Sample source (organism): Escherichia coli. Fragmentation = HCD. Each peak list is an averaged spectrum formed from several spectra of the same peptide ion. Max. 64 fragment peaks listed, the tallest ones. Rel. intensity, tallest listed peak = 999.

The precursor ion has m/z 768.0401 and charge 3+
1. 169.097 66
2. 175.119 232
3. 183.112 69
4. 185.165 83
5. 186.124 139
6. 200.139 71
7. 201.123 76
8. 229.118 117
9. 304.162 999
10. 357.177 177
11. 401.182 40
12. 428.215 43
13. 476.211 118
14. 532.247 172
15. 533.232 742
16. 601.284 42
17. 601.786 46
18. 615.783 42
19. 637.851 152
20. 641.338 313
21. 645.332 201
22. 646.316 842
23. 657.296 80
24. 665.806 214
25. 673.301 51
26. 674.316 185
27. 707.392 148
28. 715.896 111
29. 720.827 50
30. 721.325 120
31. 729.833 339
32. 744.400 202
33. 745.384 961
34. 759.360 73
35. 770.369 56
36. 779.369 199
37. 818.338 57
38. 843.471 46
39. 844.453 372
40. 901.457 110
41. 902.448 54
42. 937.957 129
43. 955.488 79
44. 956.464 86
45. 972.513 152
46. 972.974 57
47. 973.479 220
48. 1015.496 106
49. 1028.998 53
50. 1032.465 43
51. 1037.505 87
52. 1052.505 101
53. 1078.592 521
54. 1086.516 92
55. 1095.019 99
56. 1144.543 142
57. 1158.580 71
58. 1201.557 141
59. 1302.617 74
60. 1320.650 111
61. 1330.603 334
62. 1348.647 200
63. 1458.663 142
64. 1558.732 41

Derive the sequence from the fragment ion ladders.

At charge 3+, a precursor m/z of 768.0401 gives a neutral mass of 2301.098 Da.

Series: y; read from: C-terminus; start: water plus a proton (19.018):
y1 175.119: +156.101 = R
y2 304.162: +129.043 = E
y4 476.211: +172.049 = a gap that fits D + G (order open)
y5 533.232: +57.021 = G
y6 646.316: +113.084 = L/I
y7 745.384: +99.068 = V
y8 844.453: +99.069 = V
y9 972.513: +128.060 = Q
y ion 1158.580: +186.067 = a gap that fits W, or A + D, or E + G (order open)
Whole peptide (MH+) minus the last y ion: 1143.53 = residues left unassigned

The b-ion series, read from the N-terminus, with a start of 1.007 (one proton):
b2 229.118: +228.111 = a gap that fits D + L/I, or E + V, or M + P (order open)
b3 357.177: +128.059 = Q
b4 428.215: +71.038 = A
b6 641.338: +213.123 = a gap that fits G + R, or N + V (order open)
b8 901.457: +260.119 = a gap that fits L/I + M(+15.99), or P + Y (order open)
b9 1015.496: +114.039 = N
b10 1144.543: +129.047 = E
b11 1201.557: +57.014 = G
b12 1330.603: +129.046 = E
b13 1458.663: +128.060 = Q

Putting the steps together: (228.111 Da)QA(213.123 Da)(260.119 Da)NEGEQVVLG(172.049 Da)ER. This is not a full sequence. Leu and Ile weigh the same, so both are written L.

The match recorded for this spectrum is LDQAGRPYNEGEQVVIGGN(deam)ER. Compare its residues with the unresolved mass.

LD weighs 228.111, for the gap of 228.111.
GR weighs 213.123, for the gap of 213.123.
PY weighs 260.116, for the gap of 260.119.
GN(deam) weighs 172.048, for the gap of 172.049.
Whole peptide: calculated 2301.099 Da, measured 2301.098.

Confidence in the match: 99%
Fragment ions:
| m/z | ion |
|---|---|
| 175.119 | y1 |
| 304.162 | y2 |
| 476.211 | y4 |
| 533.232 | y5 |
| 646.316 | y6 |
| 745.384 | y7 |
| 844.453 | y8 |
| 972.513 | y9 |
| 1158.580 | y11 |
| 937.957 | y17 2+ |
| 973.479 | y18 2+ |
| 1037.505 | y19 2+ |
| 1095.019 | y20 2+ |
| 229.118 | b2 |
| 357.177 | b3 |
| 428.215 | b4 |
| 641.338 | b6 |
| 901.457 | b8 |
| 1015.496 | b9 |
| 1144.543 | b10 |
| 1201.557 | b11 |
| 601.284 | b11 2+ |
| 1330.603 | b12 |
| 665.806 | b12 2+ |
| 1458.663 | b13 |
| 729.833 | b13 2+ |
| 779.369 | b14 2+ |
| 401.182 | y3-H2O |
| 955.488 | y9-NH3 |
| 1028.998 | y19-NH3 2+ |
| 657.296 | b12-NH3 2+ |
| 720.827 | b13-H2O 2+ |
| 721.325 | b13-NH3 2+ |
| 770.369 | b14-H2O 2+ |
| 201.123 | a2 |
| 1302.617 | a12 |
| 601.786 | b11 2+ 13C |
| 902.448 | b8 13C |